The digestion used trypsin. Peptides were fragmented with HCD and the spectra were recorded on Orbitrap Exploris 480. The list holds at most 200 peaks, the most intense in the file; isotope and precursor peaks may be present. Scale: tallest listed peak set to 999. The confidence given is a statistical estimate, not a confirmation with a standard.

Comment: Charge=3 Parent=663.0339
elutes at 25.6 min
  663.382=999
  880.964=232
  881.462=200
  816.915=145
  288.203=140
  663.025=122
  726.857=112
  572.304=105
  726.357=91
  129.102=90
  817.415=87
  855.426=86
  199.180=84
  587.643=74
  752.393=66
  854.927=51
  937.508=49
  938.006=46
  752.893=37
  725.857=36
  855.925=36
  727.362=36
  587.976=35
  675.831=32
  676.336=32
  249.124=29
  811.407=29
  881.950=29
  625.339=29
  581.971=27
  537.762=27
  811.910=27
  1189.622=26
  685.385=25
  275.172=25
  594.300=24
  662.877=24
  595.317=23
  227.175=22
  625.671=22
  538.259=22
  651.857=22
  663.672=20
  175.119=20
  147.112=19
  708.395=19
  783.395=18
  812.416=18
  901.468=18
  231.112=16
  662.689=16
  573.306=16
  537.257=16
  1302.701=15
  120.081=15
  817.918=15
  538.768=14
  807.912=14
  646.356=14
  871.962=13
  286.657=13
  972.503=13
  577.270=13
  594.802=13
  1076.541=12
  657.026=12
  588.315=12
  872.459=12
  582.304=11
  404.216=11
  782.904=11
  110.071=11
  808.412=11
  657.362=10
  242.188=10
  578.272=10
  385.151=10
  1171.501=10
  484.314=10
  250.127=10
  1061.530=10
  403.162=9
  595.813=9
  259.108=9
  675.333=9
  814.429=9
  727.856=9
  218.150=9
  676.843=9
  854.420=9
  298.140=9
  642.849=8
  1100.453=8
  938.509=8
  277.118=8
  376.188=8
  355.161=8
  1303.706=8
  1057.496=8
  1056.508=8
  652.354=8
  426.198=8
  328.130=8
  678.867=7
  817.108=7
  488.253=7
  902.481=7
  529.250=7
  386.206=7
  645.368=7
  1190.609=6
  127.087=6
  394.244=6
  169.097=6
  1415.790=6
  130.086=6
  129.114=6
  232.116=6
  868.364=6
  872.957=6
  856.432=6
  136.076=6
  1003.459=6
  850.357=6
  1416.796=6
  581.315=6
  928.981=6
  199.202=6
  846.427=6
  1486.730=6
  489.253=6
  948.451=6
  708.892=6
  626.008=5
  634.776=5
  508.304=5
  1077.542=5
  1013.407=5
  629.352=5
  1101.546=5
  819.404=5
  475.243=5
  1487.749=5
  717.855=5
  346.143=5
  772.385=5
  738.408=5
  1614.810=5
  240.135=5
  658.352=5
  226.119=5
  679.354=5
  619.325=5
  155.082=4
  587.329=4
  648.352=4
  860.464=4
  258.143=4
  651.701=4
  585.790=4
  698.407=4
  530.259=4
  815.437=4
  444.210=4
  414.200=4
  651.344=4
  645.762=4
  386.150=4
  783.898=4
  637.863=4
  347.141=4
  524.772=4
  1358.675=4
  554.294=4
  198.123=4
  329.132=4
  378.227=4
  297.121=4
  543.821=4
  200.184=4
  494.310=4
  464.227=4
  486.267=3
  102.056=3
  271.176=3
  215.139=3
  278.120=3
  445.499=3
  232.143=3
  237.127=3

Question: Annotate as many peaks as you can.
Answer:
mz,ion
102.056,imm. E
120.081,imm. F
129.102,y1-H2O
129.114,imm. R
130.086,y1-NH3
147.112,y1
169.097,int PA
199.180,a2
200.184,a2 iso1
218.150,y2
227.175,b2
242.188,int LK
249.124,int EF-CO
250.127,int EF-CO iso1
258.143,y3-NH3
259.108,int EF-H2O
275.172,y3
277.118,int EF
278.120,int EF iso1
286.657,y6++
298.140,int PAE
355.161,int PAEG
386.206,y4-H2O
394.244,b6++
404.216,y4
426.198,int PAEGA
475.243,y5
484.314,b4
508.304,b8++
543.821,b9++
554.294,y6-H2O
572.304,y6
573.306,y6 iso1
587.329,b10++
587.643,y16+++
587.976,y16+++ iso1
588.315,y16+++ iso2
625.339,y17+++
625.671,y17+++ iso1
626.008,y17+++ iso2
642.849,b11-H2O++
651.857,b11++
652.354,b11++ iso1
657.026,p-H2O+++
657.362,p-H2O+++ iso1
678.867,y13++
685.385,y7
708.395,b12++
708.892,b12++ iso1
752.393,y14++
752.893,y14++ iso1
807.912,y15-H2O++
808.412,y15-H2O++ iso1
814.429,y8
815.437,y8 iso1
816.915,y15++
817.415,y15++ iso1
817.918,y15++ iso2
871.962,y16-H2O++
872.459,y16-H2O++ iso1
872.957,y16-H2O++ iso2
880.964,y16++
881.462,y16++ iso1
901.468,y9
928.981,y17-NH3++
937.508,y17++
938.006,y17++ iso1
938.509,y17++ iso2
972.503,y10
1101.546,y11
1302.701,b11
1303.706,b11 iso1
1415.790,b12
1416.796,b12 iso1
1486.730,y14-NH3
1614.810,y15-H2O

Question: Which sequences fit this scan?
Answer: LLKEFRVEASELPAEGAK
ID confidence: 0.99